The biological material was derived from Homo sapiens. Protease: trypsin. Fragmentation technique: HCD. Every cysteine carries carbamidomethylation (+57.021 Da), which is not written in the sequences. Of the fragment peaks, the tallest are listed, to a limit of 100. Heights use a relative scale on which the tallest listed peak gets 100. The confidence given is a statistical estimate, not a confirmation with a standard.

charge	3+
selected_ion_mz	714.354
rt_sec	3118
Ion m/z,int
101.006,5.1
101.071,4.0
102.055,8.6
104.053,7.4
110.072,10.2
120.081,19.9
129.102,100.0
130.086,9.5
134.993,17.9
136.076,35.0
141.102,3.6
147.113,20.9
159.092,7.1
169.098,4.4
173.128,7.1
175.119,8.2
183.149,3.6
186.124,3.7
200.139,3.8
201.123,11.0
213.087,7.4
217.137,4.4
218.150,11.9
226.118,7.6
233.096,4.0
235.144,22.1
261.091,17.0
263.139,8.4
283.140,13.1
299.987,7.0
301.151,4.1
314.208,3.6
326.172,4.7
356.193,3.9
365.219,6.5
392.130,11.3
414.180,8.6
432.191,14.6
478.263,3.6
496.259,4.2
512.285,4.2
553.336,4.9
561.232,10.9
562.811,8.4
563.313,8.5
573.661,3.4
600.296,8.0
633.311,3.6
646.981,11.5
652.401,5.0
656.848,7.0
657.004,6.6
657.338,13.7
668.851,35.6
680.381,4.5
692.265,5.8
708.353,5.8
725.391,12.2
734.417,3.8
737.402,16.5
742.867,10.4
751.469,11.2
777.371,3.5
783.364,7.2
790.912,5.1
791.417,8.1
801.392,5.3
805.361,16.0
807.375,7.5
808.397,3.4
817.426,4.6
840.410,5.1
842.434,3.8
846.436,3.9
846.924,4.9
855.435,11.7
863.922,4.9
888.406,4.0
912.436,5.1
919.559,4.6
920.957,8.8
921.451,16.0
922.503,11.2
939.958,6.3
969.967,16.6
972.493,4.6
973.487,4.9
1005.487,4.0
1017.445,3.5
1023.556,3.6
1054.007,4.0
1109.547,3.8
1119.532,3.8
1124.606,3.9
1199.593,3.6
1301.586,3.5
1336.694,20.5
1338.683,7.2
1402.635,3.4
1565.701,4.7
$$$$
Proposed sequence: GDKMEMLPDTTGKGALMFAK
Match confidence: 0.99
Next best: none in contention
Molecular formula: C92H153N23O29S3 | Calculated monoisotopic mass: 2140.0367 Da | Share of listed intensity explained: 55% | Backbone bonds with an ion: 14 of 19 | Precursor neutral mass: 2140.040 Da
Peak identities:
y1+	147.11
y2+	218.15
y3+	365.22
y4+	496.26
y6+	680.38
y7+	737.40
y10++	512.29
y11+	1124.61
y11++	562.81
y13+	1336.69
y13++	668.85
y14++	725.39
y15++	790.91
y16++	855.44
y17++	920.96
y18+++	657.00
b3+	301.15
b4+	432.19
b5+	561.23
b7+	805.36
b9+	1017.45
y1-H2O+	129.10
y1-NH3+	130.09
y2-H2O+	200.14
y2-NH3+	201.12
y16-H2O++	846.44
y16-NH3++	846.92
y17-NH3++	912.44
b3-H2O+	283.14
b4-H2O+	414.18
prec-H2O+++	708.35
internal LPD	326.17
internal MEM	392.13
internal PDTTGK	600.30
immonium E	102.06
immonium M	104.05
immonium F	120.08
y11++ 13C	563.31
y18+++ 13C	657.34
y15++ 13C	791.42
y17++ 13C	921.45